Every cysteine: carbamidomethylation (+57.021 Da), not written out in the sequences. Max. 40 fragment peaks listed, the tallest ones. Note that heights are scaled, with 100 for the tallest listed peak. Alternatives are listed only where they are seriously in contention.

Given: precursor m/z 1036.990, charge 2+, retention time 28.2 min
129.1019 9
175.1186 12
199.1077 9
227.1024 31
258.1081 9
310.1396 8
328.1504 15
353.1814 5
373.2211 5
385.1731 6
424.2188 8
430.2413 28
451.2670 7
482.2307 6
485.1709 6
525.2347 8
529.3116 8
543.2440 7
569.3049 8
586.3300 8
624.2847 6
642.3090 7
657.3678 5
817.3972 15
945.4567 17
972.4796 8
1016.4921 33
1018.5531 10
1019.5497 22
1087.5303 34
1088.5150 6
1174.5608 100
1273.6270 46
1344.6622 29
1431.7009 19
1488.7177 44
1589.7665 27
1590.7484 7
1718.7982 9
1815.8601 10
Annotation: y1 (175.1186), internal PT (199.1077), internal EP (227.1024), b3 (258.1081), internal PET-H2O (310.1396), internal PET (328.1504), y3 (373.2211), internal PETG (385.1731), y4 (430.2413), y5 (529.3116), internal PETGSA (543.2440), y6 (657.3678), y7 (817.3972), y8 (945.4567), y9 (1016.4921), y10 (1087.5303), y11 (1174.5608), y12 (1273.6270), y13 (1344.6622), y14 (1431.7009), y15 (1488.7177), y16 (1589.7665), y17 (1718.7982), y18 (1815.8601)
Top candidate: GAEPETGSAVSAAQCQVGPTR (high, 99%)
Cleavages seen: 17 of 20 | Observed mass: 2071.965 Da | Residues whose order the peaks leave open: G1-E3, P19-T20

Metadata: Sample organism: Homo sapiens. Sample conditions: strain: HEK293T; material: cells; genotype: control vector; treatment: control (empty vector); extract: anti-Flag immunoprecipitation. The protease used was trypsin. Instrument = Orbitrap Fusion Lumos; fragmentation = HCD.